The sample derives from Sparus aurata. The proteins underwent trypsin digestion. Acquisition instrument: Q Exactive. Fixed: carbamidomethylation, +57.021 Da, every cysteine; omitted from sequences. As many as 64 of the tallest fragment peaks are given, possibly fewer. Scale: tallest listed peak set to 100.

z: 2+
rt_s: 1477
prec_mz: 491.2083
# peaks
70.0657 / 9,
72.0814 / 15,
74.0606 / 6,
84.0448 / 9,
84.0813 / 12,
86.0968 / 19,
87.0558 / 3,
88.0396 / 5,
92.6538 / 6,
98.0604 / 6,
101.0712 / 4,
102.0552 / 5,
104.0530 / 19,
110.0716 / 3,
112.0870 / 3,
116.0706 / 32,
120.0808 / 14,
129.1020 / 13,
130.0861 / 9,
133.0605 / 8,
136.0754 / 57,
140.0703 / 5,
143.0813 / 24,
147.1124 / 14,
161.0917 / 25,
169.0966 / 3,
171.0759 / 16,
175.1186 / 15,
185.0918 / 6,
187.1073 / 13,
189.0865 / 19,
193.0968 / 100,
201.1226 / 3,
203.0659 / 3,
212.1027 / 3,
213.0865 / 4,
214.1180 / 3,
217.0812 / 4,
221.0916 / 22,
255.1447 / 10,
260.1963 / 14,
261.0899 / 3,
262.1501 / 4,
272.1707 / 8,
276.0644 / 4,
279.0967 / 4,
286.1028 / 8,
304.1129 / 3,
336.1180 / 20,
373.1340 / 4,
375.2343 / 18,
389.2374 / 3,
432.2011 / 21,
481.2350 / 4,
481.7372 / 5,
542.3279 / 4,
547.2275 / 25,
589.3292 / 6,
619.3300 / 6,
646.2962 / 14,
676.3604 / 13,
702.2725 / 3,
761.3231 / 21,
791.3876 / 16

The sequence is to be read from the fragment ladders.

The precursor at m/z 491.2083 with charge 2+ has a neutral mass of 980.402 Da.

y ions: C-terminus first, starting mass water plus a proton (19.018):
y1 175.1186: +156.1008 = R
y2 272.1707: +97.0521 = P
y3 432.2011: +160.0304 = C(+57.02)
y4 547.2275: +115.0264 = D
y5 646.2962: +99.0687 = V
y6 761.3231: +115.0269 = D
Subtracting the last y ion from MH+: 220.09 = a gap that may be G + Y (this step gives no order)

b ladder as read from the N-terminus, with a proton (1.007) as the base:
b2 221.0916: +220.0843 = a gap that may be G + Y (this step gives no order)
b3 336.1180: +115.0264 = D

Result: [gap 220.0843]DVDCPR, incomplete where a mass is shown.

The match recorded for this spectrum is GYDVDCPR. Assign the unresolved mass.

- GY: calculated 220.085, observed 220.0843
Whole peptide: calculated 980.402 Da, measured 980.402.

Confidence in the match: almost certain, 99%
Annotation: y1 at 175.1186, y2 at 272.1707, y3 at 432.2011, y4 at 547.2275, y5 at 646.2962, y6 at 761.3231, b2 at 221.0916, b3 at 336.1180, y2-NH3 at 255.1447, a2 at 193.0968, internal DC at 276.0644, internal YD at 279.0967, imm P at 70.0657, imm V at 72.0814, imm D at 88.0396, imm R-NH3 at 112.0870, imm Y at 136.0754